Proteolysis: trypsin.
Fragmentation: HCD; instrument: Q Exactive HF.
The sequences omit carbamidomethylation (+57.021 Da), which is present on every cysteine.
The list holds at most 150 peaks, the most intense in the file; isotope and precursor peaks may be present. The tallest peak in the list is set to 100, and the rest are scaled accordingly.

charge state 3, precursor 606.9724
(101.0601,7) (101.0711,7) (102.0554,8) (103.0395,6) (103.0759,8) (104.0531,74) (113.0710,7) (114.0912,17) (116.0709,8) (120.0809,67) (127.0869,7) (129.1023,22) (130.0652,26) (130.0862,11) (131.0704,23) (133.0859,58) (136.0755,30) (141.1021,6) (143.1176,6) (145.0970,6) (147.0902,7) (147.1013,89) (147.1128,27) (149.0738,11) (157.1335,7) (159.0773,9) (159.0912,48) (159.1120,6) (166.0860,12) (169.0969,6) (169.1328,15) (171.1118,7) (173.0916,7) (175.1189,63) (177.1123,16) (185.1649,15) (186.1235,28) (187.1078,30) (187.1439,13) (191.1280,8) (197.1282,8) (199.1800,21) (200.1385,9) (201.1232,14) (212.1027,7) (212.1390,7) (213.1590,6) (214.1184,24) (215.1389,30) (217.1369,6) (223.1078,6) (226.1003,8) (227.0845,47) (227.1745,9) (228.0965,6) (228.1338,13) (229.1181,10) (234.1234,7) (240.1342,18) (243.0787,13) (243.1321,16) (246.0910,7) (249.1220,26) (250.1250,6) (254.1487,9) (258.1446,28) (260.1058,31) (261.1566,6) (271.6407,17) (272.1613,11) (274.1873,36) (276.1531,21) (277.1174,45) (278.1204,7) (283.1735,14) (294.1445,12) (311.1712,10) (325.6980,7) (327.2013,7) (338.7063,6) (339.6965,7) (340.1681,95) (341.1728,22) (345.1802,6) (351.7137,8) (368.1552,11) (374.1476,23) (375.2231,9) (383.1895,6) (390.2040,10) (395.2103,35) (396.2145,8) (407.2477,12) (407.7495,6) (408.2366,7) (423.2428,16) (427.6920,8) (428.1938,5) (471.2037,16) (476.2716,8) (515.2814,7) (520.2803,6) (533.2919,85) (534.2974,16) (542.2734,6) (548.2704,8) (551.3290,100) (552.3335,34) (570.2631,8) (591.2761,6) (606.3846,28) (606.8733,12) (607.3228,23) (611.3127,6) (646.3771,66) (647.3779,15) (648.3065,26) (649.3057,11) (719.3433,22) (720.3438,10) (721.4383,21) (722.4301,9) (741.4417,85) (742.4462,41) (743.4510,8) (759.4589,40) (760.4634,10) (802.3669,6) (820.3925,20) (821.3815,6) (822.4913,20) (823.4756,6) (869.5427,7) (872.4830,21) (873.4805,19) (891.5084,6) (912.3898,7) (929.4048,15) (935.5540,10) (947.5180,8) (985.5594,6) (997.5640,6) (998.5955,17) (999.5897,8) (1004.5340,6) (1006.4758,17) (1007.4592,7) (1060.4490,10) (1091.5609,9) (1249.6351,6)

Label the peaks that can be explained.
y1+ +K at 147.1128, y2+ +E at 276.1531, y3+ +V at 375.2231, y4+ +T at 476.2716, y5+ +G at 533.2919, y6+ +I at 646.3771, y7+ +L at 759.4589, y9+ +GM at 947.5180, y10+ +G at 1004.5340, y11+ +S at 1091.5609, y13+ +TG at 1249.6351, b2+ +MQ at 260.1058, b3+ +N at 374.1476, b4+ +P at 471.2037, b5+ +V at 570.2631, b10+ at 929.4048, b11+ +M at 1060.4490, y1-H2O+ at 129.1023, y1-NH3+ at 130.0862, y2-H2O+ at 258.1446, y2-NH3++ at 130.0652, y5-H2O+ at 515.2814, y7-H2O+ at 741.4417, y8-H2O+ at 872.4830, b2-NH3+ at 243.0787, b10-NH3+ at 912.3898, a5+ at 542.2734, internal GGM at 246.0910, internal IGT-H2O at 254.1487, internal IGT at 272.1613, internal NPV at 311.1712, Imm-Q at 101.0711, Imm-E at 102.0554, Imm-M at 104.0531, y5+ M+1 at 534.2974, y6+ M+1 at 647.3779, y7-H2O+ M+1 at 742.4462, y7-H2O+ M+2 at 743.4510, y7+ M+1 at 760.4634, y8-H2O+ M+1 at 873.4805

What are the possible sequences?
MQNPVTGSGGMLIGTVEK
Reliability: 0.99

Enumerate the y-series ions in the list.
y1, y2, y3, y4, y5, y6, y7, y9, y10, y11 and y13.

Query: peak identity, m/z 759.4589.
The m/z 759.4589 peak is y7+, meaning the last 7 residues (LIGTVEK), charge 1+.